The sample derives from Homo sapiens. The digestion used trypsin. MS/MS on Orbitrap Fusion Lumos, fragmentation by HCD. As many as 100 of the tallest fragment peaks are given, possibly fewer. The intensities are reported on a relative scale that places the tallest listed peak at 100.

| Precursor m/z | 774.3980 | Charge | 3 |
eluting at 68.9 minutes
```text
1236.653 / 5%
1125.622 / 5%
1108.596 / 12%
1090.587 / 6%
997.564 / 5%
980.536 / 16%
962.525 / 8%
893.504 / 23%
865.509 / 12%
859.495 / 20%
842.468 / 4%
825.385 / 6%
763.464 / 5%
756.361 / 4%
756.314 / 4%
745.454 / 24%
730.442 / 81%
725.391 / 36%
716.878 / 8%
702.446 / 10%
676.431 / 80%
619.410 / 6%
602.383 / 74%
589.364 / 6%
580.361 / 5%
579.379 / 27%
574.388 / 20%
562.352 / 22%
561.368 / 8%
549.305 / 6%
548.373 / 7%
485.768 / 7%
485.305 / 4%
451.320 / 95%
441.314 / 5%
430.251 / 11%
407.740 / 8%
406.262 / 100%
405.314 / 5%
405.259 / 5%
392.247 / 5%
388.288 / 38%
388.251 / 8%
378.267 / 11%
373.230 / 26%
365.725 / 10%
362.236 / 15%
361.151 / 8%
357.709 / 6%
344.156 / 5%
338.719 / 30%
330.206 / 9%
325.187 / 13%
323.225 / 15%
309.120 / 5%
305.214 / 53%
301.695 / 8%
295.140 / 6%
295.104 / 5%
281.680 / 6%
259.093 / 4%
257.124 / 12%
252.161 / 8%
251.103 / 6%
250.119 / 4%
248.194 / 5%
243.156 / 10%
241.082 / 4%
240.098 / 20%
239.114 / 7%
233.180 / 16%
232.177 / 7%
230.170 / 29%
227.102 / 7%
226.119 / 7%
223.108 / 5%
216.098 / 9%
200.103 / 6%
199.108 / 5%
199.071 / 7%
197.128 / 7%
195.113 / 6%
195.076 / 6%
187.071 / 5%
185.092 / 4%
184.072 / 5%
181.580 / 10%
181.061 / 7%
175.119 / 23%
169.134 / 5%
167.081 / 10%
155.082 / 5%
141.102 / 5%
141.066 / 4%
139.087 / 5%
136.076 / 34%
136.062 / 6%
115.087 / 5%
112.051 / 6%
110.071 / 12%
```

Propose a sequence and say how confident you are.
[+304.2071]-TPVQYSQQQNS[+79.9663]PQK[+304.2071] [0.99]

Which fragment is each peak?
- 406.262: b1+
- 451.320: y1+
- 730.442: b4+
- 676.431: y3+
- 602.383: b3+
- 305.214: intact tag
- 136.076: imm(Y)
- 338.719: y3++
- 579.379: y2+
- 373.230: y4-H3PO4++
- 745.454: y4-H3PO4+
- 893.504: b5+
- 562.352: y2-NH3+
- 574.388: a3+
- 859.495: y5-H3PO4+
- 980.536: b6+
- 325.187: int(PVQ)
- 865.509: a5+
- 257.124: int(QQ)
- 1108.596: b7+
- 430.251: y5-H3PO4++
- 378.267: a1+
- 702.446: a4+
- 330.206: y3-NH3++
- 216.098: int(SQ)
- 561.368: y2-H2O+
- 962.525: b6-H2O+
- 226.119: int(PQ)
- 197.128: int(PV)
- 251.103: int(YS)
- 281.680: y2-NH3++
- 1090.587: b7-H2O+
- 344.156: int(SQQ)
- 169.134: int(PV-CO)
- 1236.653: b8+
- 223.108: int(YS-CO)
- 485.305: b2-H2O+

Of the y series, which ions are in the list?
y1, y2 and y3.